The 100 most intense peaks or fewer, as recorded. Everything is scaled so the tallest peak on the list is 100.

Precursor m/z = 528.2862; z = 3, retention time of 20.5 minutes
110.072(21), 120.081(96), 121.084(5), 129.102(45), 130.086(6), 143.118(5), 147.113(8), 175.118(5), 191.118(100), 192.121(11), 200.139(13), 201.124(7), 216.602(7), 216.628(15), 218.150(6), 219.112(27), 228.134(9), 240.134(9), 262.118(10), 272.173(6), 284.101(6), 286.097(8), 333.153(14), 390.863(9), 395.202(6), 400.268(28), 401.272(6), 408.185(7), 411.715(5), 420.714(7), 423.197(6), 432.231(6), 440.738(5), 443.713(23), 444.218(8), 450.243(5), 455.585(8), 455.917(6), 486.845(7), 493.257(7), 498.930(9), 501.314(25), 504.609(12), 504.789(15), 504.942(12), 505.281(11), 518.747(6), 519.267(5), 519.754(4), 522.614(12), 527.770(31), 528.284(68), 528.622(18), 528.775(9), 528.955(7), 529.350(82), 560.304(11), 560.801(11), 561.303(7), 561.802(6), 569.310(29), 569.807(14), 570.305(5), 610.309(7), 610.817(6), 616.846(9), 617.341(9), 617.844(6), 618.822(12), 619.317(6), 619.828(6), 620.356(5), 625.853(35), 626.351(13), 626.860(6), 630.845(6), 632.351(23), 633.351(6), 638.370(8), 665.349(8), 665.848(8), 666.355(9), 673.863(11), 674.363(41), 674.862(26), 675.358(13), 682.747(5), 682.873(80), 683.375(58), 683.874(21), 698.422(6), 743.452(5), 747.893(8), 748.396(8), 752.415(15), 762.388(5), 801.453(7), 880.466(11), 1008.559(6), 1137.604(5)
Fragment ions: 191.118 a2, 120.081 imm. F, 682.873 y11++, 528.284 parent+++, 683.375 y11++ isotope, 129.102 y1-H2O, 674.363 y11-NH3++, 625.853 y10++, 569.310 y9++, 400.268 y3, 219.112 b2, 674.862 y11-NH3++ isotope, 501.314 y4, 683.874 y11++ 2nd isotope, 110.072 imm. H, 528.622 parent+++ isotope, 752.415 y6, 504.789 y8++, 333.153 b3, 569.807 y9++ isotope, 200.139 internal NL-CO, 626.351 y10++ isotope, 675.358 y11-NH3++ 2nd isotope, 504.942 y12+++ isotope, 504.609 y12+++, 522.614 parent-NH3+++, 192.121 a2 isotope, 880.466 y7, 560.304 y9-H2O++, 560.801 y9-H2O++ isotope, 505.281 y12+++ 2nd isotope, 673.863 y11-H2O++, 262.118 internal FN, 228.134 internal NL, 617.341 y10-NH3++, 616.846 y10-H2O++, 748.396 y12-NH3++ isotope, 638.370 y5, 147.113 y1, 455.585 y11+++, 747.893 y12-NH3++, 528.955 parent+++ 2nd isotope, 561.303 y9-H2O++ 2nd isotope, 432.231 y7-NH3++, 130.086 y1-NH3, 1008.559 y8, 561.802 y9-H2O++ 3rd isotope, 617.844 y10-NH3++ isotope, 455.917 y11+++ isotope, 401.272 y3 isotope, 570.305 y9++ 2nd isotope, 1137.604 y9, 620.356 y5-H2O, 440.738 y7++, 121.084 imm. F isotope
Top candidate: AFNLEKQNHTPRK
Estimated confidence: 0.99
Calculated mass: 1581.8376 Da
Bonds covered: 11 of 12
Source protein: Non-POU domain-containing octamer-binding protein (Nono, Q99K48)
Location: 6-18
Species: Mus musculus
Neutral mass: 1581.837 Da
Residues the ladder does not order: P11-R12

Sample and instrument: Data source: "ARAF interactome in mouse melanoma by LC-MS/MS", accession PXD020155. Biological source: Mus musculus. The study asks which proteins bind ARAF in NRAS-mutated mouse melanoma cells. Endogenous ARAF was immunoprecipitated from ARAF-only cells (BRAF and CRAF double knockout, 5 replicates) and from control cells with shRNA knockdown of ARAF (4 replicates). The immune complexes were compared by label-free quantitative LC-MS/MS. The sample: strain: NRAS-mutated mouse melanoma cells; material: cultured melanoma cells; medium: HAM F-12 with 10% fetal bovine serum; extract: anti-ARAF immunoprecipitation, on-bead tryptic digest. The protease used was trypsin. These are HCD spectra acquired on Q Exactive HF-X.